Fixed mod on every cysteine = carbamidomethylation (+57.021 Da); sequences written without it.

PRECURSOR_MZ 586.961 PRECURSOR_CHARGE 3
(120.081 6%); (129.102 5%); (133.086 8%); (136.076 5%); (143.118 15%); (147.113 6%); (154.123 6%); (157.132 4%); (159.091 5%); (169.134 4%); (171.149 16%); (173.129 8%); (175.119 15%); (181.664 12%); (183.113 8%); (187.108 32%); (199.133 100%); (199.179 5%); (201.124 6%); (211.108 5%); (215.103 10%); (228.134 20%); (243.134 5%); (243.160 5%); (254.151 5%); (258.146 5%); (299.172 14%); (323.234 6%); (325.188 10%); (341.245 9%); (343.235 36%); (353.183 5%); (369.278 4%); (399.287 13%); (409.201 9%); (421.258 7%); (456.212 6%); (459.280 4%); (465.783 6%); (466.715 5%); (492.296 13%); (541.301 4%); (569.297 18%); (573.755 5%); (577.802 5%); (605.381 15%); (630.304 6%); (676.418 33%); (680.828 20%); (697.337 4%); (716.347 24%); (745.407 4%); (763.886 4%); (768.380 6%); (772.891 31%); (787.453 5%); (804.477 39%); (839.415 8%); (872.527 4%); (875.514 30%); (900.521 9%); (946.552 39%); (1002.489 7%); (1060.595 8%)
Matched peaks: 175.119: y1 +R, 459.280: y3 +QR, 409.201: y6²⁺ +QDD, 466.715: y7²⁺ +D, 630.304: y10²⁺ +LVD, 680.828: y11²⁺ +T, 716.347: y12²⁺ +A, 772.891: y13²⁺ +L, 215.103: b2 +DV, 763.886: y13-H2O²⁺, 187.108: a2
Candidates: {"DVLATLVDDQDDQRR": 0.99}
PTMs: none
Theoretical neutral mass: 1757.8544 Da
Share of listed intensity explained: 20%
Source protein: Conserved protein (Rv3091, I6YB49)
Position in protein: 141-155
Observed mass: 1757.861 Da
Probably mixed in: LNAAQALAFVR (2+, m/z 587.34): 228.134: b2, 299.172: b3, 421.258: y3, 492.296: y4, 605.381: y5, 676.418: y6, 804.477: y7, 875.514: y8, 946.552: y9, 1060.595: y10

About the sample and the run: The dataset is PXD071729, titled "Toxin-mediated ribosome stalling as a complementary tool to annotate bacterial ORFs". Sample organism: Mycobacterium tuberculosis H37Rv. The proteins underwent trypsin digestion. The data come from Orbitrap Eclipse.